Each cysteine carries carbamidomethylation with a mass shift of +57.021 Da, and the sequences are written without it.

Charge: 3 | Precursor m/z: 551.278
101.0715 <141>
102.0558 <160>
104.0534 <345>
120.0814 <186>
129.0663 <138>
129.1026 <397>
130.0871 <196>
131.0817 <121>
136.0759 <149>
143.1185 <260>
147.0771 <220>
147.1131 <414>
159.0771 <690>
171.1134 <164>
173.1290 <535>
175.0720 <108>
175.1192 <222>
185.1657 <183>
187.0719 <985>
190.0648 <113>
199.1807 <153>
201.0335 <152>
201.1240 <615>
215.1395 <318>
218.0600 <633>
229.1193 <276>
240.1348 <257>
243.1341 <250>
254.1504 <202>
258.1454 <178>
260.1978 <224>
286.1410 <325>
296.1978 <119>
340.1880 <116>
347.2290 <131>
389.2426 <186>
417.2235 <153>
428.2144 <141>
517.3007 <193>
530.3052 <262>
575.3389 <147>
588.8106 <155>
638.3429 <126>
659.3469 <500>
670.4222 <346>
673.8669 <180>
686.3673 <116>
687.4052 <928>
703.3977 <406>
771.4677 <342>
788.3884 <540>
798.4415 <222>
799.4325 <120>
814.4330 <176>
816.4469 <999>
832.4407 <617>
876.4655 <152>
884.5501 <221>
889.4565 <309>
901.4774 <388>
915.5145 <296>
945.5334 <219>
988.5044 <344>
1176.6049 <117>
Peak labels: 147.1131 (y1), 517.3007 (y4), 889.4565 (y7), 1176.6049 (y10), 588.8106 (y10^2+), 638.3429 (y11^2+), 673.8669 (y12^2+), 175.0720 (b2), 129.1026 (y1-H2O), 130.0871 (y1-NH3), 258.1454 (y2-H2O), 147.0771 (a2), 101.0715 (imm Q), 102.0558 (imm E), 104.0534 (imm M)
Putative IDs:
1) SSMAVSSLEKDLQEK - 90%
PTMs: none; Formula: C68H118N18O27S; Calculated mass: 1650.8135 Da; Backbone bonds with an ion: 7 of 14; From protein: Sideroflexin-1 (DPMN_168174, A0A9D4IVP2); Precursor neutral mass: 1650.812 Da

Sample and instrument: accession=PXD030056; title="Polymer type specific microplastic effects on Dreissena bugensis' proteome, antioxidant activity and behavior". The biological source of the sample is Dreissena rostriformis bugensis. Sample details: material: digestive gland. Enzyme: trypsin. Recorded on Q Exactive HF-X.